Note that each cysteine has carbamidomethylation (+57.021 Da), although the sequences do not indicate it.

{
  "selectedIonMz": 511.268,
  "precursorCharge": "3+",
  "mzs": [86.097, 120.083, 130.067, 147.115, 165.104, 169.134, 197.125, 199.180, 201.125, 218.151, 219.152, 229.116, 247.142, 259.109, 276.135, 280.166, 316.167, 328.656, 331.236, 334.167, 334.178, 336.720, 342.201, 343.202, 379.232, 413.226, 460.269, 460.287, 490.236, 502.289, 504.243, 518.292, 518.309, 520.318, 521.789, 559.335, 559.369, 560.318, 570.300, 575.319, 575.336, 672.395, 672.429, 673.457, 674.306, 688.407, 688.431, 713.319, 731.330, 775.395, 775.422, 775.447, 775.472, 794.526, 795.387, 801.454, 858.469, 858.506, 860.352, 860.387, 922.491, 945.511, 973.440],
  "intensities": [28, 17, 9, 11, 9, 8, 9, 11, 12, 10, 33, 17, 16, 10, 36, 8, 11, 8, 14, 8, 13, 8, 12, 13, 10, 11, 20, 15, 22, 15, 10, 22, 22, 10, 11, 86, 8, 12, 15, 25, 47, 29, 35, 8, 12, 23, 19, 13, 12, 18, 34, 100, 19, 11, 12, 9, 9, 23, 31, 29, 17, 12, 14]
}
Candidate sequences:
- FQVDPSGEIVELAK (99%)
Elemental formula: C69H110N16O23
Theoretical neutral mass: 1530.7930 Da
Share of listed intensity explained: 38%
Cleavages seen: 11 of 13
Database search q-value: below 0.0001
Source protein: MYG1 exonuclease (MYG1, Q9HB07)
Location: 254-267
Protein's organism: Homo sapiens
Neutral mass: 1530.782 Da
Stretches of unproven order: F1-Q2, V3-D4
Fragment ions: 147.115 [y1], 218.151 [y2], 331.236 [y3], 460.269 [y4], 559.335 [y5], 672.429 [y6], 336.720 [y6(2+)], 858.506 [y8], 945.511 [y9], 521.789 [y10(2+)], 276.135 [b2], 490.236 [b4], 674.306 [b6], 731.330 [b7], 860.387 [b8], 201.125 [y2-17], 570.300 [y11-18(2+)], 259.109 [b2-17], 713.319 [b7-18], 342.201 [EIV internal], 86.097 [imm. L/I], 120.083 [imm. F]

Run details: Origin (species): Homo sapiens. The protease here was trypsin. Spectra from TripleTOF 5600.